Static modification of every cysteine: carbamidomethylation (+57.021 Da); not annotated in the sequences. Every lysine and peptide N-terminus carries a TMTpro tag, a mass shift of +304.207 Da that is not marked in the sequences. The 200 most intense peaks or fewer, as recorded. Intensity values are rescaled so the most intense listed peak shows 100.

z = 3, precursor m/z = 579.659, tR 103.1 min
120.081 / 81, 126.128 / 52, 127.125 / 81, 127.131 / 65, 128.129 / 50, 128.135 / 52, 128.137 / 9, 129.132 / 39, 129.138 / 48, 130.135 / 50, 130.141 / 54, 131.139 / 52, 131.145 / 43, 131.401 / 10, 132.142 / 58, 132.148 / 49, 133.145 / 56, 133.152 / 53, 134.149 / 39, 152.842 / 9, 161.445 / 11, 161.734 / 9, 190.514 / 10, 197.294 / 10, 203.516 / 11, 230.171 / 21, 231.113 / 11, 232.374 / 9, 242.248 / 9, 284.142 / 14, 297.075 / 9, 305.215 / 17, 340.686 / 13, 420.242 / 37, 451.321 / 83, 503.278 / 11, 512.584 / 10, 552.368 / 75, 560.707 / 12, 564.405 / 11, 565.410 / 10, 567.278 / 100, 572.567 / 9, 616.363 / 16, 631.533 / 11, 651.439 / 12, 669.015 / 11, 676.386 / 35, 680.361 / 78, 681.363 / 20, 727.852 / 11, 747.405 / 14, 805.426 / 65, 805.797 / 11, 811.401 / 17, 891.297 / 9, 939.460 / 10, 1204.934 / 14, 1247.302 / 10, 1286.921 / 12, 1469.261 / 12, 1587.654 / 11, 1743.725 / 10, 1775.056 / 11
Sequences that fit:
1) DM(ox)LMQFVTK, probability 0.99
Formula: C65[13C]14H131N13[15N]4O21S2
Protein: Dynamin-1 (Dnm1, P21575)
Position in protein: 158-166
Order not fixed by the main ion series: none
Assignments: 451.32 y1; 552.37 y2; 651.44 y3; 420.24 b1; 567.28 b2; 680.36 b3; 811.40 b4; 939.46 b5; 503.28 b2-CH4SO; 616.36 b3-CH4SO; 747.41 b4-CH4SO; 120.08 immonium F; 305.22 tag ion; 126.13 reporter; 127.13 reporter; 127.13 reporter; 128.13 reporter; 128.14 reporter; 128.14 reporter; 129.13 reporter; 129.14 reporter; 130.14 reporter; 130.14 reporter; 131.14 reporter; 131.15 reporter; 132.14 reporter; 132.15 reporter; 133.15 reporter; 133.15 reporter; 134.15 reporter; 681.36 b3 M+1

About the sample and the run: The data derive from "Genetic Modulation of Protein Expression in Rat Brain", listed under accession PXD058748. Source organism: Rattus norvegicus. For digestion, trypsin was used. Spectra from Orbitrap Fusion, fragmentation method HCD.